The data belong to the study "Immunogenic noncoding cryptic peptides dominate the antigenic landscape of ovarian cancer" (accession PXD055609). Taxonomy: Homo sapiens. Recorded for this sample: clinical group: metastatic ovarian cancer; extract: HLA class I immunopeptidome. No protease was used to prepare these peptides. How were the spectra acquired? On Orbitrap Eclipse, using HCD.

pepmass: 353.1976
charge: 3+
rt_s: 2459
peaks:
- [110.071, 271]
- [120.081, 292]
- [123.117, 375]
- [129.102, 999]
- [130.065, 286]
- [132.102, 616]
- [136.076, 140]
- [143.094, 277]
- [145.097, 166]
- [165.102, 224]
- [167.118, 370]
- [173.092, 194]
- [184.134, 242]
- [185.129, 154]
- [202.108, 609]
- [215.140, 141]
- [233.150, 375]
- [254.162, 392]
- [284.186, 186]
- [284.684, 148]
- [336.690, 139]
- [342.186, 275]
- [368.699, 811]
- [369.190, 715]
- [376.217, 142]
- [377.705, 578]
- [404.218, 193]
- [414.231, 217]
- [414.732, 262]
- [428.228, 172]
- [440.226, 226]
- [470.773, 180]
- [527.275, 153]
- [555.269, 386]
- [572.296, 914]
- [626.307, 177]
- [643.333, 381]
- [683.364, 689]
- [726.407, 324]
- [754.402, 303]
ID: APRDWKATL (high)
Modifications: none | Mass error: -0.6 ppm | Intensity explained: 40% | Bonds covered: 5 of 8 | Protein match: Zinc finger protein 544 (ZNF544, Q6NX49) | Species: Homo sapiens | Precursor neutral mass: 1056.571 Da | Order not shown by the fragments: A1-D4
What each peak is: 132.102 y1 +L; 233.150 y2 +T; 440.226 b4; 626.307 b5 +W; 754.402 b6 +K; 377.705 b6(2+); 215.140 y2-H2O; 368.699 b6-H2O(2+); 369.190 b6-NH3(2+); 404.218 b7-H2O(2+); 726.407 a6; 555.269 internal-PRDW; 683.364 internal-PRDWK